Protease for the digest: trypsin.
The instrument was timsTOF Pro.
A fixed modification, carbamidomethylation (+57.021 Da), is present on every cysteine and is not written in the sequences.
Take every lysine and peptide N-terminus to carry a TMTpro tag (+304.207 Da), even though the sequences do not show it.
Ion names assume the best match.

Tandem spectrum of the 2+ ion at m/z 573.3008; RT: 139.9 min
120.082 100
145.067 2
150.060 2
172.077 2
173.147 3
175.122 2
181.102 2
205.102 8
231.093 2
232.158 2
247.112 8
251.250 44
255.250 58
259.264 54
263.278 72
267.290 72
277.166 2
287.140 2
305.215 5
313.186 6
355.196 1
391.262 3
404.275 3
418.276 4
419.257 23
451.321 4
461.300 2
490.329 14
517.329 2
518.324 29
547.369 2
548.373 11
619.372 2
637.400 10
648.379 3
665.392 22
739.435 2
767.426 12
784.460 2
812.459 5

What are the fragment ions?
150.060: y1 +M, 247.112: y2 +P, 419.257: b1 +N, 518.324: b2 +V, 665.392: b3 +F, 812.459: b4 +F, 391.262: a1, 490.329: a2, 637.400: a3, 120.082: immonium F, 305.215: whole tag

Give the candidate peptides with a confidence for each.
NVFFSPM (0.98)

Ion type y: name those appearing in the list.
y1 and y2.

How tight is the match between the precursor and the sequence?
theoretical_mz=573.3029; error=-3.6 ppm.

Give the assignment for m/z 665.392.
At m/z 665.392: b3, corresponding to the first 3 residues (NVF), charge 1+.

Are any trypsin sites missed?
Missed cleavages: none.